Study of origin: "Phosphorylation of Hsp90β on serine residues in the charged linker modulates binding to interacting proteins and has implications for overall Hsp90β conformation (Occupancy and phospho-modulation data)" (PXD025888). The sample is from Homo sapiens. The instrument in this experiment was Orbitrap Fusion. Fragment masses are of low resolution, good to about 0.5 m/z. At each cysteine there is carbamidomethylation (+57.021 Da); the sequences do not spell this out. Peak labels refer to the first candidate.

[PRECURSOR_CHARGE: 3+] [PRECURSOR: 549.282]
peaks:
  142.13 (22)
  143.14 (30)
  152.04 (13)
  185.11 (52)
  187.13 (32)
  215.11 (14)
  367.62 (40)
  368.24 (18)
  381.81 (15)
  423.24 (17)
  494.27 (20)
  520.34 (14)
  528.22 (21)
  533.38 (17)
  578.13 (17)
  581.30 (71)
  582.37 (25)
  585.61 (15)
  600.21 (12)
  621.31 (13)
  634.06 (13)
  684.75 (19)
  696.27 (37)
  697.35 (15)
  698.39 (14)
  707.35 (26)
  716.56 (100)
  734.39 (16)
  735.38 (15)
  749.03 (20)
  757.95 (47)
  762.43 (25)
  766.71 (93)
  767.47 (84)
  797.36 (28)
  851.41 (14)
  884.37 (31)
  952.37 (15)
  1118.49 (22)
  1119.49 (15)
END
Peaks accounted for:
* 716.56 = y12^2
* 766.71 = y13^2
* 581.30 = y5
* 185.11 = y1
* 757.95 = y13-H2O^2
* 696.27 = y6
* 187.13 = a2
* 884.37 = y8
* 797.36 = y7
* 707.35 = y12-H2O^2
* 582.37 = y5 isotope
* 762.43 = b6
* 1118.49 = y10
* 528.22 = b4
* 494.27 = y4
* 423.24 = y3
* 533.38 = b9^2
* 734.39 = a6
* 381.81 = b6^2
* 1119.49 = y10 isotope
* 697.35 = y6 isotope
* 215.11 = b2
Proposed peptides: {"LTFR[Label:13C(6)15N(4)]PHSTDSATHR[Label:13C(6)15N(4)]": "99%"}
PTMs: a heavy SILAC label on R4 and a heavy SILAC label on R14 | Elemental formula: C57[13C]12H108N16[15N]8O22 | Source protein: RNA polymerase-associated protein LEO1 (LEO1, Q8WVC0) | Protein's organism: Homo sapiens | Order not shown by the fragments: F3-R4, P5-H6, T12-H13